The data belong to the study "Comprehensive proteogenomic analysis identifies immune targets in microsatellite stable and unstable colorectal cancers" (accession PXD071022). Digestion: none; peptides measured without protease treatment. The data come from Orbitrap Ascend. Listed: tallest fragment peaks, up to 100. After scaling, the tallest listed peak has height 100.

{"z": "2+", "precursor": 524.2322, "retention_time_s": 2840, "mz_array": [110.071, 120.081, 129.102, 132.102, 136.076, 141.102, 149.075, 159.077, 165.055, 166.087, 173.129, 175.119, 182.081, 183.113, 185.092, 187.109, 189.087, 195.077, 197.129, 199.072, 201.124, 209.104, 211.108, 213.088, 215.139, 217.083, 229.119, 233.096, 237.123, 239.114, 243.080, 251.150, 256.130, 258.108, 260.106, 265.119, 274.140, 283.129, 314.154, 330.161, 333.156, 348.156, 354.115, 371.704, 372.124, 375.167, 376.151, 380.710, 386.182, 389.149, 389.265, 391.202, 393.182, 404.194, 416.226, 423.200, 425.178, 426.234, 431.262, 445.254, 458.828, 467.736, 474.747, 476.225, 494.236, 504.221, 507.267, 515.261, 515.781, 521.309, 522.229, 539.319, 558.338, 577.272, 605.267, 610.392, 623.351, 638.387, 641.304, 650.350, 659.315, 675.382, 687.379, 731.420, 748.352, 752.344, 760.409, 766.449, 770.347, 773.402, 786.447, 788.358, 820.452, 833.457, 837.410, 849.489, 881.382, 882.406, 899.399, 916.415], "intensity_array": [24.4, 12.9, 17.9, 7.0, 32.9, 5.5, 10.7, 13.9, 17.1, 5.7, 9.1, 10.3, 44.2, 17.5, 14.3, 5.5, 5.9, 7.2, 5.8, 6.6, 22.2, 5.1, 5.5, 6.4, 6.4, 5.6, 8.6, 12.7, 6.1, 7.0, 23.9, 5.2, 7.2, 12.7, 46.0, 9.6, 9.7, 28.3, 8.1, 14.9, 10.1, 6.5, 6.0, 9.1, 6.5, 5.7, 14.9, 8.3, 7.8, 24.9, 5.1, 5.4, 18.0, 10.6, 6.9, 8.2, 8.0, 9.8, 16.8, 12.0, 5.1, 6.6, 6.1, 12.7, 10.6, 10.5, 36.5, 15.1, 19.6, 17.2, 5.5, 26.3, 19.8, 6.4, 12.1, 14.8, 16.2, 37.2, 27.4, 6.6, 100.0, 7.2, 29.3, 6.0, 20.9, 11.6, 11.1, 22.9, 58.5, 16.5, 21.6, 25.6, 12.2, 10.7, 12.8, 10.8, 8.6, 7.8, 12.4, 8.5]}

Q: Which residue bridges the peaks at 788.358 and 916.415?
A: That is a gap of 128.057, so it matches glutamine (Q) (residue mass 128.059).

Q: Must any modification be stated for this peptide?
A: No, there is none to report.

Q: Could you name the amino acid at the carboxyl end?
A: F = phenylalanine.

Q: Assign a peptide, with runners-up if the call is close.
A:
1. MQEPSAHTF, near certain, 99%

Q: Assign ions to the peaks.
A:
659.315	y6
770.347	y7-H2O
260.106	b2
641.304	y6-H2O
788.358	y7
389.149	b3
110.071	immonium H
243.080	b2-NH3
330.161	y6++
120.081	immonium F
404.194	y3
494.236	int(PSAHT)
916.415	y8
386.182	y3-H2O
256.130	int(PSA)
372.124	b3-NH3
166.087	y1